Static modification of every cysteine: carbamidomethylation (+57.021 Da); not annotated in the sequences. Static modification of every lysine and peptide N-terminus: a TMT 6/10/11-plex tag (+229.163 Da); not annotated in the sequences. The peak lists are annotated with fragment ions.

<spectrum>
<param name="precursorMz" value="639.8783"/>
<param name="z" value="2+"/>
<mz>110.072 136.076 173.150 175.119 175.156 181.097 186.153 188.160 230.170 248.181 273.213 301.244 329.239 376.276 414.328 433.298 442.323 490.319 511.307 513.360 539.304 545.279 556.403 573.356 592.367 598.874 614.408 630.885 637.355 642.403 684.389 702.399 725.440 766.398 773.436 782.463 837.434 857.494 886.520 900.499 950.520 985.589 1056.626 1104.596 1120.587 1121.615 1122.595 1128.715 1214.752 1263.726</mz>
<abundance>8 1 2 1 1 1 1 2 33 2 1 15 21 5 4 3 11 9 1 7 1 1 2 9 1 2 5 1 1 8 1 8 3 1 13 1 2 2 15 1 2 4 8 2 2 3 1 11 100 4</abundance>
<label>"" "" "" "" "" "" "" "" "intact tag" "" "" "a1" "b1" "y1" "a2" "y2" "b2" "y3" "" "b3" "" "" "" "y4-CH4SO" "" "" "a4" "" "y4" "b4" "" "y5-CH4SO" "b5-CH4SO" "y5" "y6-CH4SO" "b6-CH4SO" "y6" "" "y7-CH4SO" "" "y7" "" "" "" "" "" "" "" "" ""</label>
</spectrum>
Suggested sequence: VIAEM(+15.99)GGK (firm, 99%)
Modifications: oxidation on M5 | Elemental formula: C50[13C]8H101N11[15N]2O16S | Calculated monoisotopic mass: 1277.7419 Da | Matched intensity: 51% | Bond coverage: 7 of 7 | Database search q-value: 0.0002 | Source protein: 1-pyrroline-5-carboxylate dehydrogenase (rocA, P63939) | Protein positions: 283-290 | Measured neutral mass: 1277.742 Da | Order not shown by the fragments: none

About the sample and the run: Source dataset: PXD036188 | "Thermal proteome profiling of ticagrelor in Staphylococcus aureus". Organism of origin: Staphylococcus aureus. The sample: tmt mix: ticagrelor doses and temperatures (2D thermal proteome profiling). The peptides result from digestion with trypsin. Measured on Q Exactive.